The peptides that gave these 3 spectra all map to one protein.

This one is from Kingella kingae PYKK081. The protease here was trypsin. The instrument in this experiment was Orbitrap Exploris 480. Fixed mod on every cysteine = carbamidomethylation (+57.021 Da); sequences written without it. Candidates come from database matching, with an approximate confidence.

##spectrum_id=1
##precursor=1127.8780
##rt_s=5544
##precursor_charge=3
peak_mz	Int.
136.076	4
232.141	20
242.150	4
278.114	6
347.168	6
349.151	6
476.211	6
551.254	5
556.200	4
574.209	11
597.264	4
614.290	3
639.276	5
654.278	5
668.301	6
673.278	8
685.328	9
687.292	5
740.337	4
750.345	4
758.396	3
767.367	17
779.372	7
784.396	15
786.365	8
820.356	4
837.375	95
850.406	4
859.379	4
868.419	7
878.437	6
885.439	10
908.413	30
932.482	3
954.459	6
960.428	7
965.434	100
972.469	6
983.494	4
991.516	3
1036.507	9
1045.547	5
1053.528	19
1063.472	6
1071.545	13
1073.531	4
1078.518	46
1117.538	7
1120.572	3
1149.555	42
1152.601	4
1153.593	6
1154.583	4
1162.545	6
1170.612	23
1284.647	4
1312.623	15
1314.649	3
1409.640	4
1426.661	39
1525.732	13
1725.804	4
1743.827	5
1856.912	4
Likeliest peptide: LQGSNNAVTSVVGGSDAADLVNYALGAPTYEDGR
ID confidence: 99%
Assigned peaks: 232.141 y2, 347.168 y3, 476.211 y4, 639.276 y5, 837.375 y7, 908.413 y8, 965.434 y9, 1078.518 y10, 1149.555 y11, 1312.623 y12, 1426.661 y13, 1525.732 y14, 242.150 b2, 614.290 b6, 685.328 b7, 784.396 b8, 885.439 b9, 972.469 b10, 1071.545 b11, 1170.612 b12, 1284.647 b14, 1743.827 b19, 1856.912 b20, 820.356 y7-NH3, 1409.640 y13-NH3, 597.264 b6-NH3, 668.301 b7-NH3, 767.367 b8-NH3, 868.419 b9-NH3, 954.459 b10-H2O, 1053.528 b11-H2O, 1152.601 b12-H2O, 1153.593 b12-NH3, 1725.804 b19-H2O, 278.114 NY internal, 349.151 NYA internal, 136.076 immonium Y

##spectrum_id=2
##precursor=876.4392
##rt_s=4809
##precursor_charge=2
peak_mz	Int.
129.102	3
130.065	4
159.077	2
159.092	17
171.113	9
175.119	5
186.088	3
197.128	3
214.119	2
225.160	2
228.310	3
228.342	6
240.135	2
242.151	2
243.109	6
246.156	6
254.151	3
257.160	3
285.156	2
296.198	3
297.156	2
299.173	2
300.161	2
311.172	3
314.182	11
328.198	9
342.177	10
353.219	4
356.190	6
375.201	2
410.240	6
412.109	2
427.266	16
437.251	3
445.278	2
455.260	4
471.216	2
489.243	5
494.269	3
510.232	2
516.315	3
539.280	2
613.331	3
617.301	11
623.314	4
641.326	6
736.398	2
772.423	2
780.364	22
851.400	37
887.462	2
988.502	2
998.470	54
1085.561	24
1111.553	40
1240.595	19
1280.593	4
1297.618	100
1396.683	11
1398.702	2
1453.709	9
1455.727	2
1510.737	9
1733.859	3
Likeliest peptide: LGAGGVGELFAYQNEAR
ID confidence: 99%
Assigned peaks: 175.119 y1, 246.156 y2, 375.201 y3, 489.243 y4, 617.301 y5, 780.364 y6, 851.400 y7, 998.470 y8, 1111.553 y9, 1240.595 y10, 1297.618 y11, 1396.683 y12, 1453.709 y13, 1510.737 y14, 171.113 b2, 242.151 b3, 299.173 b4, 356.190 b5, 455.260 b6, 641.326 b8, 1280.593 y11-NH3, 437.251 b6-H2O, 494.269 b7-H2O, 623.314 b8-H2O, 736.398 b9-H2O, 328.198 a5, 427.266 a6, 613.331 a8, 186.088 GAG internal, 214.119 GGV internal, 243.109 QN internal, 285.156 AGGV internal, 510.232 FAYQ internal

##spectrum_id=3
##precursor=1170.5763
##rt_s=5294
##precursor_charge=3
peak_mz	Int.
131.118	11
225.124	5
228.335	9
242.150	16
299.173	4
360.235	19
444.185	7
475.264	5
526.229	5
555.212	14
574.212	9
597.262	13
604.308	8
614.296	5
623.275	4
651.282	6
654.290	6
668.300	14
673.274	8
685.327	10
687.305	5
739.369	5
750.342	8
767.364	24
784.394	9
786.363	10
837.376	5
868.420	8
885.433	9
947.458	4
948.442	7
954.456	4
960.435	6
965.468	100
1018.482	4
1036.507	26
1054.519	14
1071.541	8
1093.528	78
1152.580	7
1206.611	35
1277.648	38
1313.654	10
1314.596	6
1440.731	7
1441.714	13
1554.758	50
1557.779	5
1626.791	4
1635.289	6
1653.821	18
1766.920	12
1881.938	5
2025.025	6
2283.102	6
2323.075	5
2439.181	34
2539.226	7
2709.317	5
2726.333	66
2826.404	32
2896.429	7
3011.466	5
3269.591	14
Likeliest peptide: LQGSNNAVTSVVGGSDAADLVNYALGAPTYEDGRK
ID confidence: 99%
Assigned peaks: 360.235 y3, 475.264 y4, 604.308 y5, 767.364 y6, 868.420 y7, 965.468 y8, 1036.507 y9, 1093.528 y10, 1206.611 y11, 1277.648 y12, 1440.731 y13, 1554.758 y14, 1653.821 y15, 1766.920 y16, 1881.938 y17, 2283.102 y22, 2439.181 y24, 2726.333 y27, 2896.429 y29, 242.150 b2, 299.173 b3, 614.296 b6, 685.327 b7, 784.394 b8, 885.433 b9, 1071.541 b11, 750.342 y6-NH3, 947.458 y8-H2O, 948.442 y8-NH3, 1018.482 y9-H2O, 2323.075 y23-NH3, 2709.317 y27-NH3, 225.124 b2-NH3, 597.262 b6-NH3, 668.300 b7-NH3, 954.456 b10-H2O, 1054.519 b11-NH3

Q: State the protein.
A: PilC2 (pilC2, B6SE68).